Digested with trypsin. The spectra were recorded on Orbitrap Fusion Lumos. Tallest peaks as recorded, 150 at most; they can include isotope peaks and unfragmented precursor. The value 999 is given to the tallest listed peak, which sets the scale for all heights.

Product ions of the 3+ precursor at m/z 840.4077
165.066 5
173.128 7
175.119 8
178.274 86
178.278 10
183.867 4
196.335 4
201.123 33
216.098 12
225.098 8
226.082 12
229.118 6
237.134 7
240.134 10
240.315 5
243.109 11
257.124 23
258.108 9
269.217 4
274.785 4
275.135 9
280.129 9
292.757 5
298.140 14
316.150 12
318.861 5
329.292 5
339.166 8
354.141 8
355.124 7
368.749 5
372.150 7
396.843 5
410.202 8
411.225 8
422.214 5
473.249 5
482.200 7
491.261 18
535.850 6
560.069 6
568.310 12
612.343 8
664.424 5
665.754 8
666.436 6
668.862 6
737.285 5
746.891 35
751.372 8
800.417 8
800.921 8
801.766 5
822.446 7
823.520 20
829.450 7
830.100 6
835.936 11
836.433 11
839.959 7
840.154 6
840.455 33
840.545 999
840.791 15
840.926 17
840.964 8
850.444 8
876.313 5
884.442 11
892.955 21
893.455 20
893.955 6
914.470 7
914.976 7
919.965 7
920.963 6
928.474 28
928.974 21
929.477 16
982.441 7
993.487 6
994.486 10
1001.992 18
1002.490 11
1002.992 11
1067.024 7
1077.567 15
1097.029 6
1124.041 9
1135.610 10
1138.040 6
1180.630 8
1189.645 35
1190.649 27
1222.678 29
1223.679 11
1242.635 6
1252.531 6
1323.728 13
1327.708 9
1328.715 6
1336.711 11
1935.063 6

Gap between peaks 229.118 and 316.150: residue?
Delta = 87.032; match: serine (S) (residue mass 87.032).

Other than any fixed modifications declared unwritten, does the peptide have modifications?
Yes: oxidation on M19.

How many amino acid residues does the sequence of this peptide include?
Residues: 23.

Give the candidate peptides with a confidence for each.
1) DISIANHVINIHTGNANAM[Oxidation]QNQQ 0.99

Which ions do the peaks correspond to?
201.123 a2
229.118 b2
243.109 int GNA
257.124 y2-H2O
258.108 y2-NH3
275.135 y2
298.140 b3-H2O
316.150 b3
372.150 y3-NH3
411.225 b4-H2O
422.214 int ANHV
751.372 b7
800.417 b15++
800.921 b15++ M+1
822.446 a8
835.936 b16++
836.433 b16++ M+1
850.444 b8
884.442 b17-NH3++
892.955 b17++
893.455 b17++ M+1
893.955 b17++ M+2
919.965 b18-NH3++
928.474 b18++
928.974 b18++ M+1
929.477 b18++ M+2
993.487 b19-NH3++
1001.992 b19++
1002.490 b19++ M+1
1002.992 b19++ M+2
1077.567 b10
1327.708 b12
1328.715 b12 M+1

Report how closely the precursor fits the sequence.
Compared with the calculated m/z (840.4067), the error amounts to +1.2 ppm.

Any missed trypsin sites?
The peptide contains none.